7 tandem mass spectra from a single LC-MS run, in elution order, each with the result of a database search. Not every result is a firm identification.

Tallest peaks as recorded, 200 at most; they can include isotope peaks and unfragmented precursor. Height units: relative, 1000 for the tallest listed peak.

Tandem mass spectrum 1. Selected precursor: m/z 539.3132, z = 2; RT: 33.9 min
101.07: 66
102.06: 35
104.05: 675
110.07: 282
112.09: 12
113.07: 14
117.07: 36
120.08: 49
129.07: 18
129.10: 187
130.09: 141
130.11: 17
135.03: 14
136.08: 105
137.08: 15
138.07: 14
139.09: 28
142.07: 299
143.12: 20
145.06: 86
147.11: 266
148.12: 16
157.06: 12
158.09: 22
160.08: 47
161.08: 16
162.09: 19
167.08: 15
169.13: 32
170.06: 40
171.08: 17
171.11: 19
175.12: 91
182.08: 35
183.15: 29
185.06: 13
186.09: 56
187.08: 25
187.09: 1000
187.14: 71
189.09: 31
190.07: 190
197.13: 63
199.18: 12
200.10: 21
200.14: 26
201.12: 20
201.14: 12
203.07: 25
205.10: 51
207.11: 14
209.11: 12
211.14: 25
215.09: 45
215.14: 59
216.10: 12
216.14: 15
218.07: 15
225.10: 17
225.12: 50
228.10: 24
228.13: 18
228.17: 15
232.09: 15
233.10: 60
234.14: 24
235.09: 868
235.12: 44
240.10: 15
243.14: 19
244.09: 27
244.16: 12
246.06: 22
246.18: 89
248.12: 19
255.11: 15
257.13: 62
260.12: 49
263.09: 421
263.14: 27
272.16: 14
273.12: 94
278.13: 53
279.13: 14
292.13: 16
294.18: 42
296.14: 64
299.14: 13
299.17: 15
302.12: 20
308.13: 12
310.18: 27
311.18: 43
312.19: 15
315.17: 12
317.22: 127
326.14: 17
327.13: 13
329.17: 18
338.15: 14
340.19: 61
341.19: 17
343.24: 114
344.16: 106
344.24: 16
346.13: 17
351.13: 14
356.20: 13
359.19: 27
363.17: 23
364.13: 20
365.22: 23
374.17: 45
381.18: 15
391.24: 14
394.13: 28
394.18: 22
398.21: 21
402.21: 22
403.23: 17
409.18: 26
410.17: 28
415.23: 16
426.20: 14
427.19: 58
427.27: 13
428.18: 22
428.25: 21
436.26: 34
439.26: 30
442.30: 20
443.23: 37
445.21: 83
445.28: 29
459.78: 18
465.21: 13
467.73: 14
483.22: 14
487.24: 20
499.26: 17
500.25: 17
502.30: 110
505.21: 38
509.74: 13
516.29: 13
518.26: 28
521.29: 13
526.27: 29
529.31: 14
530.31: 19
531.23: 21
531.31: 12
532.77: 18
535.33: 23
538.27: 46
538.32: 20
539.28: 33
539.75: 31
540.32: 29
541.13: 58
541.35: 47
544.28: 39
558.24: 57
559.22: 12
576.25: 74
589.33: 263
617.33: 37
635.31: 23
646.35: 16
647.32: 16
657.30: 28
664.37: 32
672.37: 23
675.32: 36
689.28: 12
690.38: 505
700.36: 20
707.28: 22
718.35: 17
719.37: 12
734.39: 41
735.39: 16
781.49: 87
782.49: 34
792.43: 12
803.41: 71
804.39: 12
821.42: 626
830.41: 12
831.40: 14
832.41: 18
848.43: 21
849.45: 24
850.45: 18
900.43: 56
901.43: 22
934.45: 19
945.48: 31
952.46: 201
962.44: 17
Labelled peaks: [(147.11, "y1"), (246.18, "y2"), (343.24, "y3"), (442.30, "y4"), (781.49, "y7"), (391.24, "y7^2"), (459.78, "y8^2"), (296.14, "b3"), (635.31, "b6"), (734.39, "b7"), (129.10, "y1-18"), (130.09, "y1-17"), (228.17, "y2-18"), (278.13, "b3-18"), (102.06, "imm(E)"), (110.07, "imm(H)"), (130.11, "y1-18 iso1"), (148.12, "y1 iso1"), (344.24, "y3 iso1"), (735.39, "b7 iso1"), (782.49, "y7 iso1")]
Best match: ASHPIEVPVK isolated at M+1
Reliability: uncertain, 55%

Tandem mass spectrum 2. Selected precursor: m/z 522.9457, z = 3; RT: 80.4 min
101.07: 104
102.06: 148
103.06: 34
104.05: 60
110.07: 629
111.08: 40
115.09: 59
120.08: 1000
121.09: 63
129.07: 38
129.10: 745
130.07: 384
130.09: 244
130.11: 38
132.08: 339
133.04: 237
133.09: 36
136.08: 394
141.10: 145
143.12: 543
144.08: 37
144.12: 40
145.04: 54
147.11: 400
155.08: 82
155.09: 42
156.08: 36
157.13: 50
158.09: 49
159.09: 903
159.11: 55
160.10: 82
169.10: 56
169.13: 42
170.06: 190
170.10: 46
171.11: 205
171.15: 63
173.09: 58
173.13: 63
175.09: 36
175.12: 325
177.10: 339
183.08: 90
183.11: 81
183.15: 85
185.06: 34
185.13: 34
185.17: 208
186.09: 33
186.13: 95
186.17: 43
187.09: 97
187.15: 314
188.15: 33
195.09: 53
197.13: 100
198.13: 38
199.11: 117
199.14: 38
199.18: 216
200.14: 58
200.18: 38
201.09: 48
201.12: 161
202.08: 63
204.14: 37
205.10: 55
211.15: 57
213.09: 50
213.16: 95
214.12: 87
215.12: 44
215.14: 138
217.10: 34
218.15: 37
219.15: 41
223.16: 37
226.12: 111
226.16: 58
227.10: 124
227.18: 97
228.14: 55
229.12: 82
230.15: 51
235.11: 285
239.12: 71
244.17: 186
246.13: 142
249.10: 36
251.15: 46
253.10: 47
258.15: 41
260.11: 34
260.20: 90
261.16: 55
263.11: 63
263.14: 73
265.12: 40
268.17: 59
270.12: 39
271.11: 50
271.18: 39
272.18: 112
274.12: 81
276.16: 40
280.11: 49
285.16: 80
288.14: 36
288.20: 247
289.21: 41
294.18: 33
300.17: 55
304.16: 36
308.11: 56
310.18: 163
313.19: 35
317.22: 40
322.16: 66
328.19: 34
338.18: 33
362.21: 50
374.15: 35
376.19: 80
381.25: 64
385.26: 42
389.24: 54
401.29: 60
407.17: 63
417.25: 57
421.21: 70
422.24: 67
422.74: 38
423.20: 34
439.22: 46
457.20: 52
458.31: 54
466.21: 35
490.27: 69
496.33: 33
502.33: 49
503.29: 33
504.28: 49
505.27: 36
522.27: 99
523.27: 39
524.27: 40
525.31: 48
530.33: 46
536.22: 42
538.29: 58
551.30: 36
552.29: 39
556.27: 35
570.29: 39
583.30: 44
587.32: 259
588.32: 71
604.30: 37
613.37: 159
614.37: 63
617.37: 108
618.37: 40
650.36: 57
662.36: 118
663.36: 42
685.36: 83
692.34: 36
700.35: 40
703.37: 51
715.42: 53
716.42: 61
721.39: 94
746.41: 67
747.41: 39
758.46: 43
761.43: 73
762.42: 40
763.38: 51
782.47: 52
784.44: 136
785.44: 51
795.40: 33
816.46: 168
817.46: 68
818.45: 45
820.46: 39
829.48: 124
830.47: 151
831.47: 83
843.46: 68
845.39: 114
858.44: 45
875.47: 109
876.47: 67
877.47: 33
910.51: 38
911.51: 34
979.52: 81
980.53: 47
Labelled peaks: [(147.11, "y1"), (261.16, "y2"), (362.21, "y3"), (490.27, "y4"), (587.32, "y5"), (715.42, "y6"), (816.46, "y7"), (979.52, "y8"), (583.30, "y9^2"), (288.14, "b2"), (129.10, "y1-18"), (130.09, "y1-17"), (173.09, "y3-17^2"), (570.29, "y5-17"), (285.16, "y5-18^2"), (270.12, "b2-18"), (101.07, "imm(Q)"), (136.08, "imm(Y)"), (159.09, "imm(W)"), (130.11, "y1-18 iso1"), (160.10, "imm(W) iso1"), (588.32, "y5 iso1"), (817.46, "y7 iso1"), (980.53, "y8 iso1")]
Best match: WTLWYTKPQTNK isolated at M+1
Reliability: probable, 95%
Modified residues: none
Order taken from the database: W1-T2

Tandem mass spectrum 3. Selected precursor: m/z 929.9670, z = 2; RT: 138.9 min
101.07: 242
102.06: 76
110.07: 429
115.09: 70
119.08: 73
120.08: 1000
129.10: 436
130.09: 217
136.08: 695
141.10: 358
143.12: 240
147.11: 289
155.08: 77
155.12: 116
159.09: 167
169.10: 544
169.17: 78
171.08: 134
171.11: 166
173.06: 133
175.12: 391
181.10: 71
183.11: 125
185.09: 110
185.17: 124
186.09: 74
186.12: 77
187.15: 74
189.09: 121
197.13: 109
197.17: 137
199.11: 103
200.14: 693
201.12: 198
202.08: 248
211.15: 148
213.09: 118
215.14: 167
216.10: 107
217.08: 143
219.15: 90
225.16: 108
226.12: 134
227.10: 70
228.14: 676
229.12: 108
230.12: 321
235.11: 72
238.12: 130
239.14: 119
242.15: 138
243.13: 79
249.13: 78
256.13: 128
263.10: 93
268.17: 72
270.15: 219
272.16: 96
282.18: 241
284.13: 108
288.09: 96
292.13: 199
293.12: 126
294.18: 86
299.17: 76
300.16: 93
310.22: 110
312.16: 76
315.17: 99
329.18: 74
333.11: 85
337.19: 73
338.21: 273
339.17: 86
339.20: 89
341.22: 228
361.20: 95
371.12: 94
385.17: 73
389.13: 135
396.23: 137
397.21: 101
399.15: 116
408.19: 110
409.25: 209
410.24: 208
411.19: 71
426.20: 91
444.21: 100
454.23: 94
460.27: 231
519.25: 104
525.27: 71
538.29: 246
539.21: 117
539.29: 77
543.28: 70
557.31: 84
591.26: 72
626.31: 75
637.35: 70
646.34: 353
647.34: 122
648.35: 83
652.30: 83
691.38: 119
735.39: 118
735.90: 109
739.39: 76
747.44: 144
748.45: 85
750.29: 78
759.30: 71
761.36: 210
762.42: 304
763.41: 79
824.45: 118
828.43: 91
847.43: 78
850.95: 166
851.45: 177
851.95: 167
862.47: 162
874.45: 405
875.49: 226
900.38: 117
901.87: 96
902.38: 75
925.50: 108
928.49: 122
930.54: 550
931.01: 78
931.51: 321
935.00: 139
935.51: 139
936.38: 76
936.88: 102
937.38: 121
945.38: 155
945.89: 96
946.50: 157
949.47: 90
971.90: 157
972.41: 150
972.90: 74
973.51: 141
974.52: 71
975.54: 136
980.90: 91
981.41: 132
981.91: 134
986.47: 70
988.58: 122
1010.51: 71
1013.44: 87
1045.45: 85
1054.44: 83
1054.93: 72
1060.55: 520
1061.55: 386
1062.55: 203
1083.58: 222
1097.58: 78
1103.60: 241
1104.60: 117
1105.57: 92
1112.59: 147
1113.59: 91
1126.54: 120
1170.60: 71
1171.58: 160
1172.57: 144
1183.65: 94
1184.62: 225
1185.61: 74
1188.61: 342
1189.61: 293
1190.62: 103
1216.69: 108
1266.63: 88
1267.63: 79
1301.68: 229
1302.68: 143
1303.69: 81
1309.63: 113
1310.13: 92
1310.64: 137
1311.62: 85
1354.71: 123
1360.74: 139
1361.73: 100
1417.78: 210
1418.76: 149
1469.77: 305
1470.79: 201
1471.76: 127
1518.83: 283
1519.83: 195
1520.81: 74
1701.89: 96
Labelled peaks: [(175.12, "y1"), (361.20, "y2"), (460.27, "y3"), (646.34, "y5"), (761.36, "y6"), (874.45, "y7"), (973.51, "y8"), (1060.55, "y9"), (1188.61, "y10"), (1301.68, "y11"), (1469.77, "y13"), (735.39, "y13^2"), (173.06, "b2"), (288.09, "b3"), (389.13, "b4"), (1170.60, "y10-18"), (1171.58, "y10-17"), (1354.71, "y12-18"), (371.12, "b4-18"), (539.21, "b6-18"), (652.30, "b7-18"), (101.07, "imm(Q)"), (159.09, "imm(W)"), (974.52, "y8 iso1"), (1061.55, "y9 iso1"), (1189.61, "y10 iso1"), (1190.62, "y10 iso2"), (1302.68, "y11 iso1"), (1303.69, "y11 iso2")]
Best match: GDDTPALQSVLDADVWR isolated at M+1
Reliability: probable, 90%
Modified residues: none
Order taken from the database: G1-D2, P5-A6, A13-D14

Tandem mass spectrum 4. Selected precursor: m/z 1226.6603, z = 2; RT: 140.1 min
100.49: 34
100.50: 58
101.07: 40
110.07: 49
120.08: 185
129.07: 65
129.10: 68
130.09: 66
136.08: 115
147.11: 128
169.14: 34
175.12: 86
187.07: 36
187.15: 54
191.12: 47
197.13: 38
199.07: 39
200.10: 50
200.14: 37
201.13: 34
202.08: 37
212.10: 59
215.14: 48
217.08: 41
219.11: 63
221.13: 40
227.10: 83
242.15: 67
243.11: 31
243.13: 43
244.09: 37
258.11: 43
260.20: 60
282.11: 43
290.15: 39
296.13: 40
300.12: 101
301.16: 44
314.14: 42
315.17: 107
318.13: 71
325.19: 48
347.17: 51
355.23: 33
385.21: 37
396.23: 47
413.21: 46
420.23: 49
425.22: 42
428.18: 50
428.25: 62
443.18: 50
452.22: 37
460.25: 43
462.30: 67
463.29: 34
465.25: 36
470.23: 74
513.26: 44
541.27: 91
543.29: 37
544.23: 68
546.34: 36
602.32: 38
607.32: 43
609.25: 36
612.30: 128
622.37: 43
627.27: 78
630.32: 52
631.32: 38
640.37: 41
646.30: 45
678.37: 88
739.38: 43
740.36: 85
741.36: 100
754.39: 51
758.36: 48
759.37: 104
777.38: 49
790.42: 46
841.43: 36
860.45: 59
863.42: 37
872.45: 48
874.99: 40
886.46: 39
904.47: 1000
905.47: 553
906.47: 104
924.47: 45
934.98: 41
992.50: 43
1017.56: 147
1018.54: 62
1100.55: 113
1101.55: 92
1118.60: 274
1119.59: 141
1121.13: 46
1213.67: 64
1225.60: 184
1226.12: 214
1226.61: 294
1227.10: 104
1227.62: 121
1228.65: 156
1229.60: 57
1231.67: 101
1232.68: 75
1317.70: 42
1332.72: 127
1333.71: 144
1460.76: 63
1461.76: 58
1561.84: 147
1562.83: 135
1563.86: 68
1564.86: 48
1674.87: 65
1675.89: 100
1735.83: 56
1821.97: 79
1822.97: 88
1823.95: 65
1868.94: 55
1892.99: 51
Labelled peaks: [(147.11, "y1"), (260.20, "y2"), (462.30, "y4"), (678.37, "y6"), (904.47, "y8"), (1017.56, "y9"), (1118.60, "y10"), (1231.67, "y11"), (1332.72, "y12"), (1460.76, "y13"), (1561.84, "y14"), (1821.97, "y16"), (1892.99, "y17"), (217.08, "b2"), (318.13, "b3"), (630.32, "b7"), (777.38, "b8"), (1119.59, "b11"), (1333.71, "b13"), (129.10, "y1-18"), (130.09, "y1-17"), (886.46, "y8-18"), (1213.67, "y11-18"), (199.07, "b2-18"), (300.12, "b3-18"), (413.21, "b4-18"), (470.23, "b5-18"), (541.27, "b6-18"), (612.30, "b7-18"), (759.37, "b8-18"), (872.45, "b9-18"), (602.32, "a7"), (129.07, "internal-GA"), (187.15, "internal-TI-28"), (191.12, "internal-AF-28"), (197.13, "internal-TI-18"), (200.10, "internal-GAA"), (215.14, "internal-TI"), (219.11, "internal-AF"), (227.10, "internal-PE"), (242.15, "internal-IGA"), (290.15, "internal-AAF"), (296.13, "internal-PES-18"), (314.14, "internal-PES"), (347.17, "internal-GAAF"), (443.18, "internal-PESE"), (544.23, "internal-PESET"), (101.07, "imm(Q)"), (120.08, "imm(F)"), (463.29, "y4 iso1"), (631.32, "b7 iso1"), (905.47, "y8 iso1"), (906.47, "y8 iso2"), (1461.76, "y13 iso1"), (1562.83, "y14 iso1"), (1822.97, "y16 iso1")]
Best match: ESTIGAAFLTQTITIPESETTIK isolated at M+1
Reliability: secure, 99%
Modified residues: none
Order taken from the database: E1-S2, I4-A6, P16-E17, S18-E19

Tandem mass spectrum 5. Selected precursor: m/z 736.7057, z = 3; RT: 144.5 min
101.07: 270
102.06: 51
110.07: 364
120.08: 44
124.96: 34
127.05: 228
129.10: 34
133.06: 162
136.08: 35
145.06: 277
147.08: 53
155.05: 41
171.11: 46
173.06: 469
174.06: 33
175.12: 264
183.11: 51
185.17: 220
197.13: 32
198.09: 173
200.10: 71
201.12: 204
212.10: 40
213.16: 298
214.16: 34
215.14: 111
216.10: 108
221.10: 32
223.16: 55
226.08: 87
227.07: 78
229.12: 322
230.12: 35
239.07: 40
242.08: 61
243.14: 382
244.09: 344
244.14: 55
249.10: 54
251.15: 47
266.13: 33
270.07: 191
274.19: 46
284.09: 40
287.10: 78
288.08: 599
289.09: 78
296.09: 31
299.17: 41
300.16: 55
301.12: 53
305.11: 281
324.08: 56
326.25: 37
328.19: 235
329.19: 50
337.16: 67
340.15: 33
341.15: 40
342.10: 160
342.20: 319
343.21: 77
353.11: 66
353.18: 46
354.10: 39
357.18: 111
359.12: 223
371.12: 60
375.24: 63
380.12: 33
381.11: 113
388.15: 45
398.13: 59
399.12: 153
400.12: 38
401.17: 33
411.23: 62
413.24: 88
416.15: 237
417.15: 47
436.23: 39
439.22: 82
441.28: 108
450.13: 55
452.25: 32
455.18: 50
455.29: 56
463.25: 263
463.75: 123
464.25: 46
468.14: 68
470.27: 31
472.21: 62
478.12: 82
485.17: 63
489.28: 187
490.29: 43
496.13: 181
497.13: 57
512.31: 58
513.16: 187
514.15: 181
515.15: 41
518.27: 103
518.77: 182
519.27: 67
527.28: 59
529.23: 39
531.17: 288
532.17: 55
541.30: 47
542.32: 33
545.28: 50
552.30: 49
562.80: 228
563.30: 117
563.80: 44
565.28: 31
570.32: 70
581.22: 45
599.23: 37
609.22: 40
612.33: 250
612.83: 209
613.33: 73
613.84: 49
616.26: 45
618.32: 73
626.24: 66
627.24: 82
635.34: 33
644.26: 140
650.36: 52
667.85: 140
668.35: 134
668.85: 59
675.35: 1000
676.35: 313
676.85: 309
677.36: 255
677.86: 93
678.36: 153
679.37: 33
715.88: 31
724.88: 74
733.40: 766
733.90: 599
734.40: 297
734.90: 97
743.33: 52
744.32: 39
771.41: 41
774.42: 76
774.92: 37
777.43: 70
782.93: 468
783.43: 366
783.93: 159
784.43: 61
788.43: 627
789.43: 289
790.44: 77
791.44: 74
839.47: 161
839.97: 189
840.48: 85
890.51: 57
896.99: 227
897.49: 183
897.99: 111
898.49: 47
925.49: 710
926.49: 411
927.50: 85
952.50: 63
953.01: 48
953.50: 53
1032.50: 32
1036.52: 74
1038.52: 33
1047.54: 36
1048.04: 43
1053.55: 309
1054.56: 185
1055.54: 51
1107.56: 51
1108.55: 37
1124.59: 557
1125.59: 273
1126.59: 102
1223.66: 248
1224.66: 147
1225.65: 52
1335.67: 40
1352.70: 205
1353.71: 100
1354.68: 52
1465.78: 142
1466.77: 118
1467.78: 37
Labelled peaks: [(175.12, "y1"), (274.19, "y2"), (375.24, "y3"), (489.28, "y4"), (618.32, "y5"), (675.35, "y6"), (788.43, "y7"), (925.49, "y8"), (463.25, "y8^2"), (1053.55, "y9"), (527.28, "y9^2"), (1124.59, "y10"), (562.80, "y10^2"), (1223.66, "y11"), (612.33, "y11^2"), (1352.70, "y12"), (1465.78, "y13"), (733.40, "y13^2"), (782.93, "y14^2"), (839.47, "y15^2"), (896.99, "y16^2"), (173.06, "b2"), (288.08, "b3"), (416.15, "b4"), (531.17, "b5"), (644.26, "b6"), (743.33, "b7"), (771.41, "y7-17"), (1036.52, "y9-17"), (518.27, "y9-18^2"), (518.77, "y9-17^2"), (1107.56, "y10-17"), (1335.67, "y12-17"), (667.85, "y12-18^2"), (724.88, "y13-17^2"), (774.42, "y14-17^2"), (952.50, "y17-17^2"), (1038.52, "y19-17^2"), (155.05, "b2-18"), (270.07, "b3-18"), (398.13, "b4-18"), (399.12, "b4-17"), (513.16, "b5-18"), (514.15, "b5-17"), (626.24, "b6-18"), (627.24, "b6-17"), (145.06, "a2"), (388.15, "a4"), (616.26, "a6"), (171.11, "internal-VA"), (183.11, "internal-TV-18"), (185.17, "internal-LV-28"), (198.09, "internal-NT-18"), (200.10, "internal-AQ"), (201.12, "internal-TV"), (213.16, "internal-LV"), (215.14, "internal-LE-28"), (216.10, "internal-NT"), (223.16, "internal-HL-28"), (229.12, "internal-DL"), (243.14, "internal-LE"), (244.09, "internal-DQ"), (251.15, "internal-HL"), (266.13, "internal-QH"), (299.17, "internal-VAQ"), (300.16, "internal-EVA"), (301.12, "internal-GDQ"), (326.25, "internal-LVL"), (328.19, "internal-DLV"), (337.16, "internal-AQH"), (342.20, "internal-VLE"), (357.18, "internal-QDL"), (359.12, "internal-DQD"), (413.24, "internal-LEVA"), (436.23, "internal-VAQH"), (441.28, "internal-DLVL"), (455.29, "internal-LVLE"), (472.21, "internal-DQDL"), (101.07, "imm(Q)"), (102.06, "imm(E)"), (110.07, "imm(H)"), (174.06, "b2 iso1"), (214.16, "internal-LV iso1"), (230.12, "internal-DL iso1"), (244.14, "internal-LE iso1"), (289.09, "b3 iso1"), (329.19, "internal-DLV iso1"), (343.21, "internal-VLE iso1"), (400.12, "b4-17 iso1"), (417.15, "b4 iso1"), (463.75, "y8^2 iso1"), (464.25, "y8^2 iso2"), (490.29, "y4 iso1"), (515.15, "b5-17 iso1"), (519.27, "y9-17^2 iso1"), (532.17, "b5 iso1"), (563.30, "y10^2 iso1"), (563.80, "y10^2 iso2"), (612.83, "y11^2 iso1"), (613.33, "y11^2 iso2"), (613.84, "y11^2 iso3"), (668.35, "y12-18^2 iso1"), (668.85, "y12-18^2 iso2"), (676.35, "y6 iso1"), (677.36, "y6 iso2"), (678.36, "y6 iso3"), (733.90, "y13^2 iso1"), (734.40, "y13^2 iso2"), (734.90, "y13^2 iso3"), (744.32, "b7 iso1"), (774.92, "y14-17^2 iso1"), (783.43, "y14^2 iso1"), (783.93, "y14^2 iso2"), (784.43, "y14^2 iso3"), (789.43, "y7 iso1"), (790.44, "y7 iso2"), (791.44, "y7 iso3"), (839.97, "y15^2 iso1"), (840.48, "y15^2 iso2"), (897.49, "y16^2 iso1"), (897.99, "y16^2 iso2"), (898.49, "y16^2 iso3"), (926.49, "y8 iso1"), (927.50, "y8 iso2"), (953.01, "y17-17^2 iso1"), (1054.56, "y9 iso1"), (1108.55, "y10-17 iso1"), (1125.59, "y10 iso1"), (1126.59, "y10 iso2"), (1224.66, "y11 iso1"), (1353.71, "y12 iso1"), (1466.77, "y13 iso1"), (1467.78, "y13 iso2")]
Best match: N(deam)GDQDLVLEVAQHLGENTVR
Reliability: secure, 99%
Modified residues: deamidation on N1
Order taken from the database: N1-G2

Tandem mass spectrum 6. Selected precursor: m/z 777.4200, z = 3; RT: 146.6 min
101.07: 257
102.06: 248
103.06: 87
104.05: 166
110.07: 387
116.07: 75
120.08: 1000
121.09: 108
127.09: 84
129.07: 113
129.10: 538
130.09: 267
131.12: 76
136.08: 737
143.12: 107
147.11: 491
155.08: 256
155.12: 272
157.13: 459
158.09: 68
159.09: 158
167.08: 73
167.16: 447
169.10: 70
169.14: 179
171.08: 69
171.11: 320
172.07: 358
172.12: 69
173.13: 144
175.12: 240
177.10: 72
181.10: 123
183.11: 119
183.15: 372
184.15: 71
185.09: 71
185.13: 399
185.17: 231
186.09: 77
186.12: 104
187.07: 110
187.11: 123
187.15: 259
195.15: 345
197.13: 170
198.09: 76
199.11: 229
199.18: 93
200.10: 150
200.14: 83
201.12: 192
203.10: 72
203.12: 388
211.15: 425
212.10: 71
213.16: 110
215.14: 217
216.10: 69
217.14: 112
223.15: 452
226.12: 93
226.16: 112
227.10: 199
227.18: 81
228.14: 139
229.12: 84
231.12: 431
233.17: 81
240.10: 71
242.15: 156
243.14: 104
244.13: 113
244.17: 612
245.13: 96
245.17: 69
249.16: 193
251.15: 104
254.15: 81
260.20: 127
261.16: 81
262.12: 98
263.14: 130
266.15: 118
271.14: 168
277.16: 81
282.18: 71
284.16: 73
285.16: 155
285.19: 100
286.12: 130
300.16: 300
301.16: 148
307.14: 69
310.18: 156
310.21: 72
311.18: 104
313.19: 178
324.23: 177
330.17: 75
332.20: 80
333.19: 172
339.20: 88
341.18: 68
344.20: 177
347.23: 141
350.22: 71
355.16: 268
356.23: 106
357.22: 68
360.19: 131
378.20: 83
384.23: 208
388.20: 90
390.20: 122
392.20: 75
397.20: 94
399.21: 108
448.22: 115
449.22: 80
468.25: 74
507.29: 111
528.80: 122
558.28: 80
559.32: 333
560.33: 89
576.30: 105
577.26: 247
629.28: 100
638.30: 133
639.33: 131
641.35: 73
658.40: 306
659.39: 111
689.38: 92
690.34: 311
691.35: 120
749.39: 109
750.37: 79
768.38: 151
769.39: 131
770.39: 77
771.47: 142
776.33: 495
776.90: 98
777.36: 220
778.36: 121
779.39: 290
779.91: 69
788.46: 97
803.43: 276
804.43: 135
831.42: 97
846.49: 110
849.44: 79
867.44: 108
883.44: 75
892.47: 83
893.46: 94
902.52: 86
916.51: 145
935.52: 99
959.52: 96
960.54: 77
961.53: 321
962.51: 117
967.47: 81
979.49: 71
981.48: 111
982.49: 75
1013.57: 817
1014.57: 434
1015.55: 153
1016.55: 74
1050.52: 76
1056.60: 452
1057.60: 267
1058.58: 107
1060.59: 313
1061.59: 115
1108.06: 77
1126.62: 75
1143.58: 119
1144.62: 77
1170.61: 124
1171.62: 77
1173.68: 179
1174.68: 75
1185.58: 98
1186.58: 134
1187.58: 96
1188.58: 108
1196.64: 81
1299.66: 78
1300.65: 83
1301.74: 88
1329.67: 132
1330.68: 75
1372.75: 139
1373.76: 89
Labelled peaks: [(175.12, "y1"), (333.19, "y3"), (448.22, "y4"), (577.26, "y5"), (690.34, "y6"), (803.43, "y7"), (916.51, "y8"), (1013.57, "y9"), (507.29, "y9^2"), (277.16, "b2"), (378.20, "b3"), (849.44, "b7"), (158.09, "y1-17"), (245.13, "y2-17"), (216.10, "y4-17^2"), (360.19, "b3-18"), (831.42, "b7-18"), (1185.58, "b10-18"), (1186.58, "b10-17"), (1299.66, "b11-17"), (249.16, "a2"), (101.07, "imm(Q)"), (102.06, "imm(E)"), (136.08, "imm(Y)"), (691.35, "y6 iso1"), (804.43, "y7 iso1"), (1014.57, "y9 iso1"), (1187.58, "b10-17 iso1"), (1188.58, "b10-17 iso2"), (1300.65, "b11-17 iso1")]
Best match: IYTIQETPEQLPLLIEDASR isolated at M+1
Reliability: probable, 85%
Modified residues: none
Order taken from the database: I1-Y2, I4-T7, P8-L11, A18-S19

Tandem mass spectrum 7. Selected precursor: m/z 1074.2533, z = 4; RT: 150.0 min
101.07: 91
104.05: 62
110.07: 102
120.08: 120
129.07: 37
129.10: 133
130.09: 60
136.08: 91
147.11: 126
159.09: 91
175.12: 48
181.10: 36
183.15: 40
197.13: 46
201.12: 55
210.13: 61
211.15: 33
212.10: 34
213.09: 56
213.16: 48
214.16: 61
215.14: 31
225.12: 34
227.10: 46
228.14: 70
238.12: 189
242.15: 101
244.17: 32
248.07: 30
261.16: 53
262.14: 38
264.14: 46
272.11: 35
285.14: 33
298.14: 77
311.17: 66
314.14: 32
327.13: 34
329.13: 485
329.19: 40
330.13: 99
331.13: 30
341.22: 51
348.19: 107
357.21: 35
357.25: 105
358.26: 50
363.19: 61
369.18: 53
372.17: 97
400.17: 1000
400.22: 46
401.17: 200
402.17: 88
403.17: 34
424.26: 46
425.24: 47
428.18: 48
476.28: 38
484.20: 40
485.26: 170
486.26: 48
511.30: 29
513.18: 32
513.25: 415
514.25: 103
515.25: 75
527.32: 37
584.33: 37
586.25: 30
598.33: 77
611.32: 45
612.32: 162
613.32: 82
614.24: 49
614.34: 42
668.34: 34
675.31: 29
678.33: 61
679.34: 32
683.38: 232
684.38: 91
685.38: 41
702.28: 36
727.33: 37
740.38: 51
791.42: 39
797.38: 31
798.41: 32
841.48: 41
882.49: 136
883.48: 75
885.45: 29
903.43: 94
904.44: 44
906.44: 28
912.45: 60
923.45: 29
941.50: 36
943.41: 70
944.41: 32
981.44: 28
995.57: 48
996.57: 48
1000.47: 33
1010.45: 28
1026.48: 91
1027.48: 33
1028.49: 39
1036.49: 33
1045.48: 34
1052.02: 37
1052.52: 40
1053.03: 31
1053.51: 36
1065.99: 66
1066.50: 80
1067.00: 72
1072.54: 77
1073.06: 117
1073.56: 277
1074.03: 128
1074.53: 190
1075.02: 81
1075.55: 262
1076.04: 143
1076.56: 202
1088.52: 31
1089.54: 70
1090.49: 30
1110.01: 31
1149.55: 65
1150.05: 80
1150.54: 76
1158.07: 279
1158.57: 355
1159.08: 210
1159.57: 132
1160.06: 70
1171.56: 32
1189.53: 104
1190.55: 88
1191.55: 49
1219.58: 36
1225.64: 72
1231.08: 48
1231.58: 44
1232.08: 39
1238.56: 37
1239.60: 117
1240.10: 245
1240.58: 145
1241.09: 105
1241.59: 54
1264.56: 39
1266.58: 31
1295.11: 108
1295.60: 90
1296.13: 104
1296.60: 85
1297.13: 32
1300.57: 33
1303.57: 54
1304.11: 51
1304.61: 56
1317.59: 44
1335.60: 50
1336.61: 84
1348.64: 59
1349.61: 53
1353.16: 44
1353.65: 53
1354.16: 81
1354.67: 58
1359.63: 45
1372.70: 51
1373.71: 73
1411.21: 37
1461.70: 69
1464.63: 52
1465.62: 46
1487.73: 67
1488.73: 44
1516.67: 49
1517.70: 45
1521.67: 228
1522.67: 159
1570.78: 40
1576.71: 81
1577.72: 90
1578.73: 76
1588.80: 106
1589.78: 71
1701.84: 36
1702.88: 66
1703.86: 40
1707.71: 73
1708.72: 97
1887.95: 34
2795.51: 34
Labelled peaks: [(147.11, "y1"), (357.25, "y3"), (683.38, "y6"), (798.41, "y7"), (912.45, "y8"), (1026.48, "y9"), (1189.53, "y10"), (1317.59, "y11"), (1516.67, "y13"), (357.21, "b3"), (527.32, "b5"), (614.34, "b6"), (841.48, "b8"), (1088.52, "b10"), (1219.58, "b11"), (1348.64, "b12"), (1461.70, "b13"), (1576.71, "b14"), (129.10, "y1-18"), (130.09, "y1-17"), (1300.57, "y11-17"), (1349.61, "y24-17^2"), (211.15, "b2-17"), (101.07, "imm(Q)"), (104.05, "imm(M)"), (136.08, "imm(Y)"), (358.26, "y3 iso1"), (684.38, "y6 iso1"), (685.38, "y6 iso2"), (1027.48, "y9 iso1"), (1028.49, "y9 iso2"), (1577.72, "b14 iso1"), (1578.73, "b14 iso2")]
Best match: KVEGLSNLSC(cam)MEIDPEAAMSDLQQQAQQYNNDPNDPLK isolated at M+3
Reliability: favoured, 80%

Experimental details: The sample comes from Candida albicans. Sample conditions: material: isolated mitochondria; extract: FASP trypsin digest. Digestion: trypsin. The peptide ions were fragmented by HCD; the mass spectrometer was LTQ Orbitrap Elite.